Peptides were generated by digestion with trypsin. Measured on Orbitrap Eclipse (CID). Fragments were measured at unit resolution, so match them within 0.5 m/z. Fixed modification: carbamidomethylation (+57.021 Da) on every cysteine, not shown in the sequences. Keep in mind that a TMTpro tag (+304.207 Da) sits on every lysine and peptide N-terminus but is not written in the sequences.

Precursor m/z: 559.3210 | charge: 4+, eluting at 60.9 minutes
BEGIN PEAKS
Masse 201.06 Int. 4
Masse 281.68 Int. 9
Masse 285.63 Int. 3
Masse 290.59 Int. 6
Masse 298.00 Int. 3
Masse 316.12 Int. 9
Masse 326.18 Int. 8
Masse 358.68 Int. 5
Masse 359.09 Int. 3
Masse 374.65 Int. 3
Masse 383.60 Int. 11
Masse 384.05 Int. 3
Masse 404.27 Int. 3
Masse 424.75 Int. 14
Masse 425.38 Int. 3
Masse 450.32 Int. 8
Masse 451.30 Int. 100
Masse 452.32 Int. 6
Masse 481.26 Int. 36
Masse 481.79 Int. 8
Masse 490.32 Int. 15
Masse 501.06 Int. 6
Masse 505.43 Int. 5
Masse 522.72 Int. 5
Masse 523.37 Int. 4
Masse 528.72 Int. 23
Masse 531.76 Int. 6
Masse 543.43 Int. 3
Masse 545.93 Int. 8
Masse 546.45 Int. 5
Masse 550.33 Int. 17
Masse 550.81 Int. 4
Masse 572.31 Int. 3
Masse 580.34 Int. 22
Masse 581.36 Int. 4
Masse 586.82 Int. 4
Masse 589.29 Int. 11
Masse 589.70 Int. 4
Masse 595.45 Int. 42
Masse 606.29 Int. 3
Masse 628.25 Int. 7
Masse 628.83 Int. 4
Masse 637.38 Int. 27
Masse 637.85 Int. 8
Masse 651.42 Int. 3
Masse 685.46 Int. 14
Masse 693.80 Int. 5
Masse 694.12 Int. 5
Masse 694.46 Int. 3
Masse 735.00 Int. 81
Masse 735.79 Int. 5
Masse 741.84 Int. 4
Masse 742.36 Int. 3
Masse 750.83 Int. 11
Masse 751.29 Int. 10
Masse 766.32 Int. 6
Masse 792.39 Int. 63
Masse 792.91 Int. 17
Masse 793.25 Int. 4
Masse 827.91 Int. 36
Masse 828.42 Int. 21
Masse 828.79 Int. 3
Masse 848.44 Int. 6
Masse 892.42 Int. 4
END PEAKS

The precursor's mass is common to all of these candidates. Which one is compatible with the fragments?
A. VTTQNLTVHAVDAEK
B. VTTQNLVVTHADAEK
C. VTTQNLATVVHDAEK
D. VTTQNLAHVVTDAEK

(A)
How many b and y ions match? 24 for A, 22 for B, 22 for C and 21 for D.

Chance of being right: 99%
Labelled peaks: y(1) at 451.30, b(11)++ at 735.00, b(12)++ at 792.39, b(13)++ at 827.91, b(6)++ at 481.26, y(9)++ at 637.38, y(2) at 580.34, y(11)++ at 750.83, y(1) iso1 at 452.32, y(4) at 766.32, b(2) at 505.43, y(10)++ at 694.12, y(8)++ at 586.82, b(3) at 606.29, y(3) at 651.42, b(1) at 404.27